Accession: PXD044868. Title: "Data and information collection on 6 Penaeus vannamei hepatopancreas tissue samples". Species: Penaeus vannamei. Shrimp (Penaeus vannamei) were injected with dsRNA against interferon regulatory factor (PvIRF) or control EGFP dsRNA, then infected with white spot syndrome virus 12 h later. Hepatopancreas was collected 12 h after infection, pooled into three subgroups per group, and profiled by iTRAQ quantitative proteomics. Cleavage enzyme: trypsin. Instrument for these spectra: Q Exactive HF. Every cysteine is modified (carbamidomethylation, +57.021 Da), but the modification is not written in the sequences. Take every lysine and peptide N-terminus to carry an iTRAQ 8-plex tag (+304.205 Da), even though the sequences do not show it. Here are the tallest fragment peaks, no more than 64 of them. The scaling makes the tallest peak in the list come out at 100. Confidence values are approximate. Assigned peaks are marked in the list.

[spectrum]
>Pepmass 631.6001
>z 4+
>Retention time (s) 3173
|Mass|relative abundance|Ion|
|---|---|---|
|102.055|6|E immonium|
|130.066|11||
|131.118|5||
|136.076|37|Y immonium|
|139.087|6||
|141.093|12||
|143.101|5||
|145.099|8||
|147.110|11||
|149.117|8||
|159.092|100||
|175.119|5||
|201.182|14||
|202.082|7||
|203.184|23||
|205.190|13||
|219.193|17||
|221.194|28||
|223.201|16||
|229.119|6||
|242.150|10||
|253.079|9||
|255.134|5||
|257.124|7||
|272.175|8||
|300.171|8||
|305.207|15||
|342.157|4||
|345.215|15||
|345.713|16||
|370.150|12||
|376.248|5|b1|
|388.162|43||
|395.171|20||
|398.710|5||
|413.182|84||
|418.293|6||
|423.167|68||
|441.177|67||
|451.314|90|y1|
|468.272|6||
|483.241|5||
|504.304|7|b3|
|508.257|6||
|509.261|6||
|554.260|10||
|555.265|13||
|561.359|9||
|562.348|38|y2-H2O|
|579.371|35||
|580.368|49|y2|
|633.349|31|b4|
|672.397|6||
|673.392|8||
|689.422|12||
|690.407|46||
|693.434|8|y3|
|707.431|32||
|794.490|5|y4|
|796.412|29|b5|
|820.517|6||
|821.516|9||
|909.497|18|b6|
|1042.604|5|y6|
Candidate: AGAEYIVESTGVFTTIEK
Conf.: 99%
Modifications: only the fixed ones
Formula: C100[13C]14H183N25[15N]2O36
Theoretical neutral mass: 2522.3729 Da
Matched intensity: 27%
Backbone bonds with an ion: 10 of 17
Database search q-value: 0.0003
Order not shown by the fragments: G2-A3, V7-V12, F13-T14